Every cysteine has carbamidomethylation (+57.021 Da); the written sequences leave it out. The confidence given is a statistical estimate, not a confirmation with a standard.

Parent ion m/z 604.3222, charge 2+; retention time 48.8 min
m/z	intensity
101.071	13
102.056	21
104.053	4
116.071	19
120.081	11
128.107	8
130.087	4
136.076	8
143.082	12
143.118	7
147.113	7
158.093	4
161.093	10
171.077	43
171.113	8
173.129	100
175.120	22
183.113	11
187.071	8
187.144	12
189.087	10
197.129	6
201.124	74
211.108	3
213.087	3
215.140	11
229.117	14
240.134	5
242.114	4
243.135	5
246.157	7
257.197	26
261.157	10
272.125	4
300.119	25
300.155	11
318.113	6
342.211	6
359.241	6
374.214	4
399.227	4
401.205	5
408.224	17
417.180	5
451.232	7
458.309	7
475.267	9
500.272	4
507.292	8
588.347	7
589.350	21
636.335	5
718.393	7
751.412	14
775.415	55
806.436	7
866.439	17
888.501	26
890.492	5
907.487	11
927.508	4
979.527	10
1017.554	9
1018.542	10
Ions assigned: Q immonium = 101.071, a1 = 102.056, Y immonium = 136.076, y1-NH3 = 158.093, y1 = 175.120, a2 = 201.124, b2-H2O = 211.108, b2 = 229.117, y3 = 374.214, y4 = 475.267, y5 = 588.347, y6 = 751.412, y7 = 866.439, y8 = 979.527
Rank 1: EVIDYLTAQR
Estimated confidence: near certain, 99%
Mods: none; Elemental formula: C53H86N14O18; Theoretical neutral mass: 1206.6245 Da; Precursor mass error: +4.5 ppm; Matched intensity: 26%; Bond coverage: 7 of 9; Source protein: PpiC domain-containing protein (HMPREF9195_01846, A0AA87TEE2); Precursor neutral mass: 1206.630 Da; Residues whose order the peaks leave open: E1-V2, A8-Q9
Probable co-eluting peptide: STELGEMVLAR, 2+, precursor 603.32. Ions: b2 = 189.087, y2 = 246.157, y3 = 359.241, y4 = 458.309, y5 = 589.350, y6 = 718.393, y7 = 775.415, y8 = 888.501

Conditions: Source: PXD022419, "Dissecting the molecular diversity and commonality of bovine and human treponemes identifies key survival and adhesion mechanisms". The proteins underwent trypsin digestion. These spectra were measured on Q Exactive.